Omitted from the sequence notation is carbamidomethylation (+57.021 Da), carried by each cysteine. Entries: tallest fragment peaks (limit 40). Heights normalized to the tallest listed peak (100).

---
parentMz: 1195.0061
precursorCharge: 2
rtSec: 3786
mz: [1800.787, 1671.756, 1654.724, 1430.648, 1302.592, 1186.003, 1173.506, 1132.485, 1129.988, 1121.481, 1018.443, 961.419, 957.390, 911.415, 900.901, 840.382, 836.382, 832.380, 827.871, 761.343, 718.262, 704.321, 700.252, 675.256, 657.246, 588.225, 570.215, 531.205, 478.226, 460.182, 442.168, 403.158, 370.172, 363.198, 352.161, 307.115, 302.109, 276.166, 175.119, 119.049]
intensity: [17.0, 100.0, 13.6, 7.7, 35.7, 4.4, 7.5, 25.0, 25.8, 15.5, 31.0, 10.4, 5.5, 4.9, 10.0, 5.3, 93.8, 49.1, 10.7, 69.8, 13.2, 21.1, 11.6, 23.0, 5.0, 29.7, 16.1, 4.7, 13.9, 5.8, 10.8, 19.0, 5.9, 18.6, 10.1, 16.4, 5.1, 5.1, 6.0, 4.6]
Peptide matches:
#1 (carb)-SGGGTGEEPGSQGLNGEAGPEDSTR	99%
Elemental formula: C92H145N31O44 | Error: -3.6 ppm | Share of listed intensity explained: 83% | Backbone bonds with an ion: 18 of 24 | Source protein: Protein phosphatase 1G (PPM1G, O15355) | Precursor neutral mass: 2387.998 Da | Order not fixed by the main ion series: P9-S11, G13-L14, P20-E21
Fragment assignments: 175.119 [y1] | 276.166 [y2] | 363.198 [y3] | 478.226 [y4] | 704.321 [y6] | 761.343 [y7] | 832.380 [y8] | 961.419 [y9] | 1018.443 [y10] | 1132.485 [y11] | 1302.592 [y13] | 1430.648 [y14] | 1671.756 [y17] | 836.382 [y17++] | 1800.787 [y18] | 900.901 [y18++] | 1129.988 [y24++] | 302.109 [b4] | 403.158 [b5] | 460.182 [b6] | 718.262 [b8] | 1654.724 [y17-NH3] | 827.871 [y17-NH3++] | 1121.481 [y24-NH3++] | 442.168 [b6-H2O] | 700.252 [b8-H2O] | 1186.003 [prec-H2O++] | 370.172 [int PGSQ]

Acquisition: This sample is of Homo sapiens origin. Proteins were proteolysed with trypsin. Fragmentation by HCD.